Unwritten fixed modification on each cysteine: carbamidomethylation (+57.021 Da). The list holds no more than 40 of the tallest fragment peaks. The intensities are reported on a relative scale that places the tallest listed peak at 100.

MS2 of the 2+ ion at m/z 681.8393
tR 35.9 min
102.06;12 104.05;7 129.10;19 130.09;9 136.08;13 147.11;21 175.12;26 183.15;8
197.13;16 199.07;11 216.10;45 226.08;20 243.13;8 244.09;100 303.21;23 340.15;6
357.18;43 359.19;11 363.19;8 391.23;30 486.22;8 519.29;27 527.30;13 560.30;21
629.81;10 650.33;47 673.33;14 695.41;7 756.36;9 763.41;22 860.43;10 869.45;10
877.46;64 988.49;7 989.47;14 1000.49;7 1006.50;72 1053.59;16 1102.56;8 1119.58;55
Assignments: 175.12 -> y1, 303.21 -> y2, 519.29 -> y4, 650.33 -> y5, 763.41 -> y6, 877.46 -> y7, 1006.50 -> y8, 1119.58 -> y9, 560.30 -> y9++, 244.09 -> b2, 357.18 -> b3, 486.22 -> b4, 860.43 -> y7-NH3, 988.49 -> y8-H2O, 989.47 -> y8-NH3, 1102.56 -> y9-NH3, 226.08 -> b2-H2O, 340.15 -> b3-NH3, 216.10 -> a2, 673.33 -> p-NH3++, 243.13 -> EL internal, 102.06 -> imm E, 104.05 -> imm M
Ranked matches:
1. NELENLMSEKR 99%
Molecular formula: C55H95N17O21S; Monoisotopic mass: 1361.6609 Da; Bonds covered: 8 of 10; Protein match: Major antigen-like (LOC116302485, A0A6P8ILG1); Observed mass: 1361.664 Da

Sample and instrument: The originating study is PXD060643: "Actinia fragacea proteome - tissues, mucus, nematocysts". The origin of the sample is Actinia fragacea. The sample: extract: SDT buffer protein extract, trypsin digest. The digestion used trypsin. The spectra come from Q Exactive HF, and fragmentation was by HCD.